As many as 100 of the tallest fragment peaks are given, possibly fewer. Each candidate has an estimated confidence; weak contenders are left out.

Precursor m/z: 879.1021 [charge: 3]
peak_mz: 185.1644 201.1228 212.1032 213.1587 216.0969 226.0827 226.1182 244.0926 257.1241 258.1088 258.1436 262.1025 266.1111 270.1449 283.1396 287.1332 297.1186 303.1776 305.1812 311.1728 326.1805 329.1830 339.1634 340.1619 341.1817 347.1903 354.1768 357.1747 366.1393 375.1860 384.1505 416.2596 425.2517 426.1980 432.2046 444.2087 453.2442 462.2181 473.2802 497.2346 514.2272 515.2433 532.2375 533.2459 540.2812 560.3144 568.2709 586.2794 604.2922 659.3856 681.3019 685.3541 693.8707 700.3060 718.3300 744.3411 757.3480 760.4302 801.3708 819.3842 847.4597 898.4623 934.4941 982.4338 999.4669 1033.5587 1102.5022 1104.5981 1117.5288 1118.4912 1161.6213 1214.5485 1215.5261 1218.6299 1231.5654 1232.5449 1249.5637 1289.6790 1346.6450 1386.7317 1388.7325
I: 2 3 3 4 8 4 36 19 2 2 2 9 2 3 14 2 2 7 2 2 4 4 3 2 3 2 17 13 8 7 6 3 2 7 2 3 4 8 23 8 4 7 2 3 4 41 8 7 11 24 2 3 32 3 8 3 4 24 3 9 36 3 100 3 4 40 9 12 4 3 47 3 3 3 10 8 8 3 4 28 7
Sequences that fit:
  SSSLSAANTSQTNPQGAVSSTVSGLQR | 99%
Modifications: none | Formula: C105H179N35O44 | Monoisotopic mass: 2634.2845 Da | Precursor mass error: -0.0 ppm | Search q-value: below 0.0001 | Protein: Rho guanine nucleotide exchange factor 6 (ARHGEF6, Q15052) | Location: 122-148 | Protein's organism: Homo sapiens
Peaks accounted for:
303.1776	y2
416.2596	y3
473.2802	y4
560.3144	y5
659.3856	y6
760.4302	y7
847.4597	y8
934.4941	y9
1033.5587	y10
1104.5981	y11
1161.6213	y12
1289.6790	y13
1386.7317	y14
693.8707	y14++
262.1025	b3
375.1860	b4
462.2181	b5
604.2922	b7
718.3300	b8
819.3842	b9
1249.5637	b13
685.3541	y14-NH3++
244.0926	b3-H2O
357.1747	b4-H2O
444.2087	b5-H2O
515.2433	b6-H2O
586.2794	b7-H2O
801.3708	b9-H2O
1118.4912	b12-NH3
1231.5654	b13-H2O
1232.5449	b13-NH3
347.1903	a4
201.1228	int. SL
212.1032	int. NP
216.0969	int. NT
226.1182	int. PQ
257.1241	int. AAN
258.1436	int. AVS
283.1396	int. PQG
287.1332	int. ANT
340.1619	int. NPQ
354.1768	int. PQGA
453.2442	int. PQGAV

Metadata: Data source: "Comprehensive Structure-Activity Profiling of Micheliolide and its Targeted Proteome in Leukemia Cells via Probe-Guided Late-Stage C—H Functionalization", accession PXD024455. Organism of origin: Homo sapiens. Sample conditions: strain: M9-ENL1; material: cell lysate; extract: neutravidin pull-down with biotinylated micheliolide probe. Enzyme: trypsin. The peptide ions were fragmented by HCD; the mass spectrometer was Q Exactive Plus.